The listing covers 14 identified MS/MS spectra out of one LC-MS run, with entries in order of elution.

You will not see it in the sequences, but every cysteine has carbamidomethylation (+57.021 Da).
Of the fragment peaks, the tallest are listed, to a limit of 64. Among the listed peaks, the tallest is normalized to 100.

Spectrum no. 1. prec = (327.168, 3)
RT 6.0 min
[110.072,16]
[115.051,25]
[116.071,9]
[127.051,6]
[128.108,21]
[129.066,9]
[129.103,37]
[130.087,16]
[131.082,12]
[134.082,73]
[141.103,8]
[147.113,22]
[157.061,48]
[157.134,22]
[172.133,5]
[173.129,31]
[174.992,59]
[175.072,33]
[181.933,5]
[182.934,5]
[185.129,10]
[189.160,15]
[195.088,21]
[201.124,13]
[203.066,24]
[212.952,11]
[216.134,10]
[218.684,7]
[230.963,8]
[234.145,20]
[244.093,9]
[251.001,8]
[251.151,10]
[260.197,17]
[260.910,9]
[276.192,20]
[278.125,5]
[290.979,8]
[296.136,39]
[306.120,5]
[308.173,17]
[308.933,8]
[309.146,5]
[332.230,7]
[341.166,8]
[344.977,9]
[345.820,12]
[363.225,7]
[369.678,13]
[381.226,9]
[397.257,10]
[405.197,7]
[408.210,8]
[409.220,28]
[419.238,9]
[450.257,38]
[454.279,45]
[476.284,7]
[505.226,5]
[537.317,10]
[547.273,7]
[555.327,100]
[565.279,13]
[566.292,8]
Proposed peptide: LAGDM(ox)K(gg)SK (confidence 90%)
Modified residues: oxidation on M5 and a diglycine remnant of ubiquitin on K6
Neutral mass: 978.482 Da
Ion assignments: {"129.10": "y1-H2O", "130.09": "y1-NH3", "147.11": "y1", "157.13": "a2", "185.13": "b2", "216.13": "y2-H2O", "234.15": "y2", "369.68": "y5++", "476.28": "y3"}

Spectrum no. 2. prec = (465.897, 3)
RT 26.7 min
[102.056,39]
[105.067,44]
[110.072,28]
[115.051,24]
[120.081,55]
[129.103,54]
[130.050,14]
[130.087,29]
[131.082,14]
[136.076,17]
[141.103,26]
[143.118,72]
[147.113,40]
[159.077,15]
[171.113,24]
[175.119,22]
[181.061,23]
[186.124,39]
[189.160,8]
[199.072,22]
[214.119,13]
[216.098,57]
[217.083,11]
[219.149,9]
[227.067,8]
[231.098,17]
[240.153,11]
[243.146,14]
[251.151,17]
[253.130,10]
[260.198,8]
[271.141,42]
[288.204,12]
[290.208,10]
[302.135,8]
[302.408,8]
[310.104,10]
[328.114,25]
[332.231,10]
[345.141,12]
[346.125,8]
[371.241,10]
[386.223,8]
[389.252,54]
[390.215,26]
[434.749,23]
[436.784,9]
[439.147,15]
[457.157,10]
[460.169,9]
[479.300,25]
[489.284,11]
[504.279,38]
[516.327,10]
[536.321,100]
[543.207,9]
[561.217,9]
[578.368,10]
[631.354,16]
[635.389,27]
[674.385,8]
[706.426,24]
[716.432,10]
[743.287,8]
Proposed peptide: SQEDTEAVFK(gg)K (confidence 99%)
Modified residues: a diglycine remnant of ubiquitin on K10
Neutral mass: 1394.669 Da
Ion assignments: {"102.06": "Imm-E", "120.08": "Imm-F", "129.10": "y1-H2O", "130.09": "y1-NH3", "147.11": "y1", "199.07": "b2-NH3", "216.10": "b2", "302.14": "int. TEA", "328.11": "b3-NH3", "345.14": "b3", "346.13": "int. EDT", "371.24": "y2-H2O", "389.25": "y2", "460.17": "b4", "489.28": "int. VFK(gg)", "536.32": "y3", "543.21": "b5-H2O", "561.22": "b5", "635.39": "y4", "706.43": "y5", "743.29": "b7-H2O"}

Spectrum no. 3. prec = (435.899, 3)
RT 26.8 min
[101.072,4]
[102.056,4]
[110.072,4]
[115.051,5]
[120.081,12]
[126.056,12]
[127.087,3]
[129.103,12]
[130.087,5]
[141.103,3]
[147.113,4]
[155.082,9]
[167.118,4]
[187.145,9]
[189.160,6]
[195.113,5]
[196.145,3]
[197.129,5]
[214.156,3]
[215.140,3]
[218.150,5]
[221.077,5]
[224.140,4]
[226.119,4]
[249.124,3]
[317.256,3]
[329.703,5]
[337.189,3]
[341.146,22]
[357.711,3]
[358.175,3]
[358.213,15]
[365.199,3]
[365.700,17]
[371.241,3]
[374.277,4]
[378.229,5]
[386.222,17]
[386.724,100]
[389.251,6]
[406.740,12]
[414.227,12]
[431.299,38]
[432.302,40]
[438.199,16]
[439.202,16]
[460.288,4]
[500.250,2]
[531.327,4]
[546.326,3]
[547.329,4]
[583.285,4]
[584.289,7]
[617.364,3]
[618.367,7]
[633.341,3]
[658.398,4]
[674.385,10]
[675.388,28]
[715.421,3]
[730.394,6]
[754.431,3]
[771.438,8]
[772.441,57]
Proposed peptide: QLFEEQAK(gg)AK (confidence 90%)
Modified residues: a diglycine remnant of ubiquitin on K8
Neutral mass: 1304.675 Da
Ion assignments: {"101.07": "a1", "102.06": "Imm-E", "120.08": "Imm-F", "129.10": "y1-H2O", "130.09": "y1-NH3", "147.11": "y1", "214.16": "a2", "218.15": "y2", "224.14": "b2-H2O", "460.29": "y3", "500.25": "b4-H2O", "531.33": "y4"}

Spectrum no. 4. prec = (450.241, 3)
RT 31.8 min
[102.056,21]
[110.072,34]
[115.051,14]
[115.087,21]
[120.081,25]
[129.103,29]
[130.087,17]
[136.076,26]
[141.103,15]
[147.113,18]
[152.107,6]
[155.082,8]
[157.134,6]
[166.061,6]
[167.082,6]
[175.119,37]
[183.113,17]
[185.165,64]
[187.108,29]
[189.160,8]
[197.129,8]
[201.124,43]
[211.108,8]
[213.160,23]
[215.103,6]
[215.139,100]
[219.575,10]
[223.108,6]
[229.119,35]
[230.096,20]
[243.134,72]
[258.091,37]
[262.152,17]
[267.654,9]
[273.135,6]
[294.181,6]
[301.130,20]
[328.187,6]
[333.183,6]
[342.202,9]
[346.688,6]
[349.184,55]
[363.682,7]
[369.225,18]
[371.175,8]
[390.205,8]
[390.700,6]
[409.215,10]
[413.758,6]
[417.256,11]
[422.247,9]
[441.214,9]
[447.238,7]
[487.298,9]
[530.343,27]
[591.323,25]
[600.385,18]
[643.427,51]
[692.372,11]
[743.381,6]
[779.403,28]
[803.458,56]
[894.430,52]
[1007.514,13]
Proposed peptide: LEVLDSTK(gg)SSR (confidence 99%)
Modified residues: a diglycine remnant of ubiquitin on K8
Neutral mass: 1347.701 Da
Ion assignments: {"102.06": "Imm-E", "175.12": "y1", "215.14": "a2", "243.13": "b2", "262.15": "y2", "328.19": "int. VLD", "342.20": "b3", "346.69": "y5++", "349.18": "y3", "390.21": "y6++", "591.32": "y4", "692.37": "y5", "779.40": "y6", "894.43": "y7", "1007.51": "y8"}

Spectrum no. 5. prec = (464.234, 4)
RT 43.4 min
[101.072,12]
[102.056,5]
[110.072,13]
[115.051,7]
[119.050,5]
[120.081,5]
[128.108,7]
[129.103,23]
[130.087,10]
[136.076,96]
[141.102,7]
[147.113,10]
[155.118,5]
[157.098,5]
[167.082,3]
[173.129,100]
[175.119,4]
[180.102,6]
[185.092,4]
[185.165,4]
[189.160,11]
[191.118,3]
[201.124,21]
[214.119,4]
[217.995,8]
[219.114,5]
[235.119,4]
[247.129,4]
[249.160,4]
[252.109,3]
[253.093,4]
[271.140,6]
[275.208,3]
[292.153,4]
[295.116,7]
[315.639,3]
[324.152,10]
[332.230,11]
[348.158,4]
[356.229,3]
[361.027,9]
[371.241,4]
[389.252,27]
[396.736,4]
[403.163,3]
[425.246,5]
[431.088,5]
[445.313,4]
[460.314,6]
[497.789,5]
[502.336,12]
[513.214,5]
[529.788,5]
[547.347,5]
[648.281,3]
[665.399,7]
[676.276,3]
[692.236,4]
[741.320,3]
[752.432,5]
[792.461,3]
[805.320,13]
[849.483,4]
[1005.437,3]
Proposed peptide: TVLM(ox)DHYEPSYIK(gg)K (confidence 99%)
Modified residues: oxidation on M4 and a diglycine remnant of ubiquitin on K13
Neutral mass: 1852.907 Da
Ion assignments: {"102.06": "Imm-E", "110.07": "Imm-H", "129.10": "y1-H2O", "130.09": "y1-NH3", "136.08": "Imm-Y", "147.11": "y1", "157.10": "int. PS-CO", "167.08": "int. PS-H2O", "173.13": "a2", "185.09": "int. PS", "201.12": "b2", "253.09": "int. DH", "348.16": "int. PSY", "356.23": "int. IK(gg)", "371.24": "y2-H2O", "389.25": "y2", "425.25": "y6++", "502.34": "y3", "513.21": "int. LM(ox)DH", "665.40": "y4", "752.43": "y5", "849.48": "y6", "1005.44": "b8"}

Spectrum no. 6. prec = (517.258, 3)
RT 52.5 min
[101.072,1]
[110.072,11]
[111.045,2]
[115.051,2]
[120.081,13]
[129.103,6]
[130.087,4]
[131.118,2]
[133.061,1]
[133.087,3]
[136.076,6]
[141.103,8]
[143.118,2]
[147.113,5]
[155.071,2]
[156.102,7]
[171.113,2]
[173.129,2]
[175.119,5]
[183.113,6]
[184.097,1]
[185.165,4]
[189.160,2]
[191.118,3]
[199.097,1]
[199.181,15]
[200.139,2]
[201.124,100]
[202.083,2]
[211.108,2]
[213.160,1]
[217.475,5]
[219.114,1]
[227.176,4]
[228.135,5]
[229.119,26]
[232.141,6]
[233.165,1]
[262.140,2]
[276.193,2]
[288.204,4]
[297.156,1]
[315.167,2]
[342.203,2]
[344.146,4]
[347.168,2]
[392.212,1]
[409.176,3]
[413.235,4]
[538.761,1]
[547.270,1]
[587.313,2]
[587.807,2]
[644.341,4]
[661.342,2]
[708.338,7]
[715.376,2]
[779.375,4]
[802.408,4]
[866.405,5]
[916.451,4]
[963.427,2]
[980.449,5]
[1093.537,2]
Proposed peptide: DIDILNSAGK(gg)M(ox)DK (confidence 99%)
Modified residues: a diglycine remnant of ubiquitin on K10 and oxidation on M11
Neutral mass: 1548.752 Da
Ion assignments: {"129.10": "y1-H2O", "130.09": "y1-NH3", "147.11": "y1", "199.18": "int. IL-CO", "200.14": "int. LN-CO", "201.12": "a2", "202.08": "int. NS", "211.11": "b2-H2O", "227.18": "int. IL", "228.14": "int. LN", "229.12": "b2", "262.14": "y2", "297.16": "int. LNS-H2O", "315.17": "int. LNS", "342.20": "int. IDI", "344.15": "b3", "409.18": "y3", "538.76": "y9-NH3++", "547.27": "y9++", "587.31": "y4-CH4SO", "644.34": "y5-CH4SO", "708.34": "y5", "715.38": "y6-CH4SO", "779.38": "y6", "802.41": "y7-CH4SO", "866.41": "y7", "916.45": "y8-CH4SO", "963.43": "y8-NH3", "980.45": "y8", "1093.54": "y9"}

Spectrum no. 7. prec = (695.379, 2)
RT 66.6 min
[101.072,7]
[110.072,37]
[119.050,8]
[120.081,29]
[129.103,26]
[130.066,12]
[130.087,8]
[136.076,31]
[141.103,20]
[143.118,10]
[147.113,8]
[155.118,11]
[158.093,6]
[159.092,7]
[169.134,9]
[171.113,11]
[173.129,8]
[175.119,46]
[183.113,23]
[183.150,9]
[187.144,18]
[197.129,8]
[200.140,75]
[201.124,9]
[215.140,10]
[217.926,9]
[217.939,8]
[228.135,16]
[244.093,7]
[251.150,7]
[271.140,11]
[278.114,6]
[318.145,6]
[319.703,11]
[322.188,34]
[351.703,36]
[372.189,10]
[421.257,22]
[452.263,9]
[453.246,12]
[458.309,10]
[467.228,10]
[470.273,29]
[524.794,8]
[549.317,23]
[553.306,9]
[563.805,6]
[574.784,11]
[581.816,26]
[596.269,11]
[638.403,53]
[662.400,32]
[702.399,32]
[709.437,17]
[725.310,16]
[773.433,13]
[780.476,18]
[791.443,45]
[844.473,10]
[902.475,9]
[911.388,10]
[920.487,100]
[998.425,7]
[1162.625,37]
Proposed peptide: NLK(gg)EELQVFR (confidence 99%)
Modified residues: a diglycine remnant of ubiquitin on K3
Neutral mass: 1388.743 Da
Ion assignments: {"101.07": "Imm-Q", "120.08": "Imm-F", "158.09": "y1-NH3", "175.12": "y1", "200.14": "a2", "228.14": "b2", "322.19": "y2", "372.19": "int. K(gg)E", "421.26": "y3", "452.26": "b3-H2O", "453.25": "b3-NH3", "470.27": "b3", "549.32": "y4", "581.82": "y8++", "662.40": "y5", "773.43": "y6-H2O", "791.44": "y6", "902.48": "y7-H2O", "920.49": "y7", "1162.63": "y8"}

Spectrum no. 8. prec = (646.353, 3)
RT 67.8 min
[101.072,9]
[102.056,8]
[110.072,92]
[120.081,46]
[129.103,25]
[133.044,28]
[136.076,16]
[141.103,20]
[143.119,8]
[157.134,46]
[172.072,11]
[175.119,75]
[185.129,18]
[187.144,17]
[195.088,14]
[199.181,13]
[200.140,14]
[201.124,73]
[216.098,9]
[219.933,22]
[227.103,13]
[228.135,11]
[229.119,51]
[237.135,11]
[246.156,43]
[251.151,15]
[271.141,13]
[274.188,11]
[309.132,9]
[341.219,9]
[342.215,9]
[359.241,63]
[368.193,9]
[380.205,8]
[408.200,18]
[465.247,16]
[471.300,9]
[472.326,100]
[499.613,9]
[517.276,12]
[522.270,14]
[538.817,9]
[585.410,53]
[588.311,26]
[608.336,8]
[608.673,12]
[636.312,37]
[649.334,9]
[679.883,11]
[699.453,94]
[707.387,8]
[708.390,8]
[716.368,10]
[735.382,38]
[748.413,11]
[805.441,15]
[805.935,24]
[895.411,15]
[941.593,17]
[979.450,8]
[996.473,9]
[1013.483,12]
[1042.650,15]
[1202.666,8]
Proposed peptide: DLVHGNVCTK(gg)NLLLAR (confidence 99%)
Modified residues: a diglycine remnant of ubiquitin on K10
Neutral mass: 1936.037 Da
Ion assignments: {"110.07": "Imm-H", "133.04": "Imm-C(cam)", "157.13": "int. LA-CO", "172.07": "int. GN", "175.12": "y1", "185.13": "int. LA", "195.09": "int. HG", "200.14": "int. NL-CO", "201.12": "a2", "228.14": "int. NL", "229.12": "b2", "237.14": "int. VH", "246.16": "y2", "271.14": "int. GNV", "309.13": "int. HGN", "341.22": "int. NLL", "342.22": "y3-NH3", "359.24": "y3", "368.19": "b7++", "408.20": "int. VHGN", "465.25": "b4", "471.30": "y7++", "472.33": "y4", "522.27": "b5", "585.41": "y5", "636.31": "b6", "699.45": "y6", "707.39": "a7", "708.39": "y11++", "735.38": "b7", "805.44": "y13++", "895.41": "b8", "941.59": "y7", "1202.67": "y9"}

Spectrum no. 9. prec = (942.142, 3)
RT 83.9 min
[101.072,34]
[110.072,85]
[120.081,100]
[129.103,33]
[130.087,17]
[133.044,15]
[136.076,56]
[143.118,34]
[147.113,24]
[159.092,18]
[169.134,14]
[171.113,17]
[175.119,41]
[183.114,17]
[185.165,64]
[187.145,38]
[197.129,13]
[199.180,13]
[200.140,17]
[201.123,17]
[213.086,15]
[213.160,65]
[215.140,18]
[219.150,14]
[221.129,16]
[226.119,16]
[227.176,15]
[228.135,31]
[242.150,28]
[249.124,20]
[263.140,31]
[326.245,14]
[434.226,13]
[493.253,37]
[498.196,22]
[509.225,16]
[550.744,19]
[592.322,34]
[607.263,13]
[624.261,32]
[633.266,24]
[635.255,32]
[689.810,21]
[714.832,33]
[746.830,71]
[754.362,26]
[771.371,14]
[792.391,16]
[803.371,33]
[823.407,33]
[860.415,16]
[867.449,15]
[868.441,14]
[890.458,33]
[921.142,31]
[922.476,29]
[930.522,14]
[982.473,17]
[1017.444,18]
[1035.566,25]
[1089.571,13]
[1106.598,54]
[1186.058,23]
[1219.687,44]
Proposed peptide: TSGHDHPDVATM(ox)LNILALVYRDQNK (confidence 99%)
Modified residues: oxidation on M12
Neutral mass: 2823.404 Da
Ion assignments: {"101.07": "Imm-Q", "110.07": "Imm-H", "129.10": "y1-H2O", "130.09": "y1-NH3", "136.08": "Imm-Y", "147.11": "y1", "498.20": "b5", "509.23": "b10++", "550.74": "b11-H2O++", "607.26": "a6", "624.26": "b12-H2O++", "633.27": "b12++", "635.26": "b6", "689.81": "b13++", "746.83": "b14++", "803.37": "b15++", "823.41": "y6", "922.48": "y7", "1017.44": "b10", "1035.57": "y8", "1089.57": "y9-NH3", "1106.60": "y9", "1219.69": "y10"}

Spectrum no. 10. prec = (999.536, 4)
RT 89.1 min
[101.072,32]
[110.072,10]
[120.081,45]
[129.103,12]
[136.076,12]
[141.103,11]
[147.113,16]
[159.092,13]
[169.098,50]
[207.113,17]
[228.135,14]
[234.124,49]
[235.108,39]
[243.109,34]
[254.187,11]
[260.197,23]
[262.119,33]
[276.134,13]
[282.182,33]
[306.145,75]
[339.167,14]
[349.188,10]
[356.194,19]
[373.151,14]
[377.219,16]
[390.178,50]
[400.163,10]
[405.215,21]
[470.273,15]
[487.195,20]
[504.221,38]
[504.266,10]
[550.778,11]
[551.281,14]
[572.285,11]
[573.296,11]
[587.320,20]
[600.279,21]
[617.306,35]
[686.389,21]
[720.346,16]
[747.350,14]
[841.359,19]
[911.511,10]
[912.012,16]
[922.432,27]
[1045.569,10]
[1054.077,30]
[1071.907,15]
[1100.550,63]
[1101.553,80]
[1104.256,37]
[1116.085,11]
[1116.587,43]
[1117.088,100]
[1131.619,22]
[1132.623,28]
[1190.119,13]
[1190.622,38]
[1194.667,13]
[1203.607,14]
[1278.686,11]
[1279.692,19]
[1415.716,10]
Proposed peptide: SFAVPAIPPPGPPTYDPALPSTPLLSQQALNHHIHSVK (confidence 90%)
Modified residues: none
Neutral mass: 3994.115 Da
Ion assignments: {"101.07": "Imm-Q", "110.07": "Imm-H", "120.08": "Imm-F", "129.10": "y1-H2O", "136.08": "Imm-Y", "147.11": "y1", "207.11": "a2", "235.11": "b2", "282.18": "int. PAI", "306.15": "b3", "349.19": "int. PPPG", "377.22": "a4", "405.22": "b4", "470.27": "y4", "686.39": "b7", "911.51": "y16++", "912.01": "y16++ M+1", "1045.57": "y19-NH3++", "1054.08": "y19++", "1131.62": "b12", "1132.62": "b12 M+1", "1194.67": "y22++"}
Likely also present: NFQNIFPPSATLHLSNIPPSVSEEDLK [z=3] - y2 260.20, b2 262.12, b3 390.18, b4 504.22, y4 504.27, b5 617.31, y6 720.35, y10 1100.55

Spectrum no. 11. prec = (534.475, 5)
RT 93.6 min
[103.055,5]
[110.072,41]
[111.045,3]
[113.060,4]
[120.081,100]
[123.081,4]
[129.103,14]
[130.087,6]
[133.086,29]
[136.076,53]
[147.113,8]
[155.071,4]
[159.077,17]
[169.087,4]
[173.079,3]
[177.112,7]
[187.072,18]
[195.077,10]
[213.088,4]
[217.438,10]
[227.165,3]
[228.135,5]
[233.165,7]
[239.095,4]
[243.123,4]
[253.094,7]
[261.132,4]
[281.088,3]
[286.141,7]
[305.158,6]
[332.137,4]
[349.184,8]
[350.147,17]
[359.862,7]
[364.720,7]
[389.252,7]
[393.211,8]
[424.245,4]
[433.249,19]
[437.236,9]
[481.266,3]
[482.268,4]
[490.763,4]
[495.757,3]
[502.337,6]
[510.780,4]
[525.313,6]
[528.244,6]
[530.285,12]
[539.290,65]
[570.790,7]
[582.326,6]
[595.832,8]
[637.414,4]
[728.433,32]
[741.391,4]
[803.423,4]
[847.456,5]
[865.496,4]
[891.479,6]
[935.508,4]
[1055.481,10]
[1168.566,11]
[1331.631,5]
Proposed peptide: DAVQDFLHEIYFLPDHPELK(gg)K (confidence 99%)
Modified residues: a diglycine remnant of ubiquitin on K20
Neutral mass: 2667.339 Da
Ion assignments: {"110.07": "Imm-H", "120.08": "Imm-F", "129.10": "y1-H2O", "130.09": "y1-NH3", "136.08": "Imm-Y", "147.11": "y1", "159.08": "a2", "187.07": "b2", "213.09": "int. PD", "228.14": "int. VQ", "253.09": "int. DH", "286.14": "b3", "350.15": "int. PDH", "359.86": "y8+++", "364.72": "y5++", "389.25": "y2", "424.25": "y6-H2O++", "433.25": "y6++", "490.76": "y7++", "502.34": "y3", "528.24": "b9++", "530.29": "y8-H2O++", "539.29": "y8++", "582.33": "int. PELK(gg)", "595.83": "y9++", "728.43": "y5", "865.50": "y6", "1055.48": "b9", "1168.57": "b10", "1331.63": "b11"}

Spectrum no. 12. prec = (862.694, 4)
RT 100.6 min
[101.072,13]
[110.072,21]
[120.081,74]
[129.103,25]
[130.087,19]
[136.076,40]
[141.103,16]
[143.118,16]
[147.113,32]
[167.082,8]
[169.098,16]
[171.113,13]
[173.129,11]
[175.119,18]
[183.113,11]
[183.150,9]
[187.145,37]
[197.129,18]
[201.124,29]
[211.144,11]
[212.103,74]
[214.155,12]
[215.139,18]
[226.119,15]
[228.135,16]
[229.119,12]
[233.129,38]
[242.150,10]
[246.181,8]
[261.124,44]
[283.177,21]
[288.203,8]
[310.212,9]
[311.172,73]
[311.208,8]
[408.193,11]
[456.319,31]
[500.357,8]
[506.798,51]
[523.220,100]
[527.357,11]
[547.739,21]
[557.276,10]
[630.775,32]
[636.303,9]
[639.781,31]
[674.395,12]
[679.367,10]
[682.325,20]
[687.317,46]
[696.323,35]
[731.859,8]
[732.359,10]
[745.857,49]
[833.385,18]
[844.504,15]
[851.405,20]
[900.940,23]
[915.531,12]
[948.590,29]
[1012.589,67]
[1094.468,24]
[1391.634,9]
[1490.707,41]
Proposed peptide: (pyro)-QGPPHINHDDPSLVPNVPYFDLPAGLM(ox)APLVK (confidence 90%)
Modified residues: cyclisation to pyroglutamate on the N-terminus and oxidation on M27
Neutral mass: 3446.747 Da
Ion assignments: {"101.07": "Imm-Q", "110.07": "Imm-H", "120.08": "Imm-F", "129.10": "y1-H2O", "130.09": "y1-NH3", "136.08": "Imm-Y", "141.10": "int. PA-CO", "143.12": "int. GL-CO", "147.11": "y1", "169.10": "int. PA", "171.11": "int. GL", "173.13": "int. SL-CO", "183.11": "int. SL-H2O", "183.15": "int. LP-CO", "197.13": "int. VP", "201.12": "int. SL", "211.14": "int. LP", "212.10": "int. PN", "226.12": "int. PAG", "228.14": "int. IN", "229.12": "int. DL", "233.13": "int. PY-CO", "242.15": "int. AGL", "246.18": "y2", "261.12": "int. PY", "310.21": "int. LVP", "311.17": "int. VPN", "408.19": "int. PYF", "456.32": "y4", "506.80": "y10++", "523.22": "int. PYFD", "527.36": "y5", "547.74": "b10++", "557.28": "int. PAGLM(ox)A", "630.78": "b12-H2O++", "636.30": "int. PYFDL", "639.78": "b12++", "674.40": "y6", "687.32": "b13-H2O++", "696.32": "b13++", "745.86": "b14++", "844.50": "y8", "851.41": "b16++", "900.94": "b17++", "915.53": "y9", "948.59": "y10-CH4SO", "1012.59": "y10", "1094.47": "b10", "1391.63": "b13", "1490.71": "b14"}

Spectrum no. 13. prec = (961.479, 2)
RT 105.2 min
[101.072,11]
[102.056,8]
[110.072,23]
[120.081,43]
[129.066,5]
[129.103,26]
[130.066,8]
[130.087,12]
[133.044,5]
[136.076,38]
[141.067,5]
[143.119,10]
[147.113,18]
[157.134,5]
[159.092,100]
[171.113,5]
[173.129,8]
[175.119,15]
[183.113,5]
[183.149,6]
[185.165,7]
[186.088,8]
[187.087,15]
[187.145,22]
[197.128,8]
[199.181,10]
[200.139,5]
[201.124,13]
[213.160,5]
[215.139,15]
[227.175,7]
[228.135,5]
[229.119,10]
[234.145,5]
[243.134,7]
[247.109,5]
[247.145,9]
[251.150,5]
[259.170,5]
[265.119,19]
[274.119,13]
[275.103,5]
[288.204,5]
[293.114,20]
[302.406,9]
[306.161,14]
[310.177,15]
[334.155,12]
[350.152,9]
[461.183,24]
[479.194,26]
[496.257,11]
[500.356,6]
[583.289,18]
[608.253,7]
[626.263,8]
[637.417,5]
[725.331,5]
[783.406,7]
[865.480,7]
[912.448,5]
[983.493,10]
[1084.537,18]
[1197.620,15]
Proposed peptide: EYWFVLTAESLSWYK (confidence 90%)
Modified residues: none
Neutral mass: 1920.943 Da
Ion assignments: {"102.06": "a1", "120.08": "Imm-F", "129.10": "y1-H2O", "130.09": "y1-NH3", "136.08": "Imm-Y", "147.11": "y1", "159.09": "Imm-W", "173.13": "int. SL-CO", "183.11": "int. SL-H2O", "185.17": "int. VL-CO", "187.15": "int. LT-CO", "197.13": "int. LT-H2O", "201.12": "int. SL", "213.16": "int. VL", "215.14": "int. LT", "247.15": "int. FV", "265.12": "a2", "274.12": "int. SW", "275.10": "b2-H2O", "293.11": "b2", "306.16": "int. WF-CO", "310.18": "y2", "334.16": "int. WF", "350.15": "int. YW", "461.18": "b3-H2O", "479.19": "b3", "496.26": "y3", "583.29": "y4", "608.25": "b4-H2O", "626.26": "b4", "725.33": "b5", "783.41": "y6", "912.45": "y7", "983.49": "y8", "1084.54": "y9", "1197.62": "y10"}

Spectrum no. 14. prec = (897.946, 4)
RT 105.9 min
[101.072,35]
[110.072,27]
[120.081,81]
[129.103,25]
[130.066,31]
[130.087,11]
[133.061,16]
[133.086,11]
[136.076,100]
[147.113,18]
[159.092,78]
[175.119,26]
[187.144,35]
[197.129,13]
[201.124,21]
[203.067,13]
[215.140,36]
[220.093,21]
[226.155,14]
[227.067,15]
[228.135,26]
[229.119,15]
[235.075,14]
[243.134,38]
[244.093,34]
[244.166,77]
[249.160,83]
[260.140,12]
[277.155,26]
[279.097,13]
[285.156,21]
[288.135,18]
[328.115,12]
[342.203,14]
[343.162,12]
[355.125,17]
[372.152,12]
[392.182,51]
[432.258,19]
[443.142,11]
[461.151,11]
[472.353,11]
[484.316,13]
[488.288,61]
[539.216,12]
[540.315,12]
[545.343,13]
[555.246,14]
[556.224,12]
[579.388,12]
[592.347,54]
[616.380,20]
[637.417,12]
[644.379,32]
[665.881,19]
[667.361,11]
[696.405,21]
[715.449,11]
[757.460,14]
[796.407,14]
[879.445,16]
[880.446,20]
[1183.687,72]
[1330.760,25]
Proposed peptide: YIDYLM(ox)TWVQDQLDDETLFPSK(gg)IGVPFPK (confidence 90%)
Modified residues: oxidation on M6 and a diglycine remnant of ubiquitin on K22
Neutral mass: 3587.755 Da
Ion assignments: {"101.07": "Imm-Q", "120.08": "Imm-F", "129.10": "y1-H2O", "130.09": "y1-NH3", "136.08": "Imm-Y", "147.11": "y1", "159.09": "Imm-W", "187.14": "int. TL-CO", "197.13": "int. VP", "201.12": "int. ID-CO", "215.14": "int. TL", "226.16": "y2-H2O", "228.14": "int. VQ", "229.12": "int. ID", "244.09": "int. QD", "244.17": "y2", "249.16": "a2", "260.14": "int. TW-CO", "277.16": "b2", "279.10": "int. DY", "288.14": "int. TW", "343.16": "int. VQD", "372.15": "int. QDQ", "392.18": "b3", "461.15": "int. DDET", "488.29": "y4", "539.22": "int. DYLM(ox)", "540.32": "int. PSK(gg)I", "555.25": "b4", "592.35": "y10++", "644.38": "y6", "665.88": "y11++", "696.41": "int. PSK(gg)IGV", "757.46": "y7", "1183.69": "y10", "1330.76": "y11"}

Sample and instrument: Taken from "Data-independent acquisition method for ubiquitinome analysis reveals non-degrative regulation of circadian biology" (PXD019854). The sample analysed here came from Homo sapiens. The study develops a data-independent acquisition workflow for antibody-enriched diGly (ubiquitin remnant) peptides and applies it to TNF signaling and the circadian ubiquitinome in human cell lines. Lysis in SDC buffer, reduction/alkylation, trypsin/LysC digestion; basic reversed-phase fractionation into 96 fractions concatenated into pools; K-ε-GG antibody diGly enrichment; nanoLC (50 cm C18) on Q Exactive HF-X, DDA Top12 HCD for library. Recorded for this sample: strain: U2OS; material: cells; treatment: MG132 (proteasome inhibitor); dose: 10 µM; time: 4 h; medium: DMEM with 10% fetal bovine serum; extract: diGly (K-ε-GG) antibody enrichment; fraction: pool P2. The protease used was trypsin. Fragmentation technique: HCD.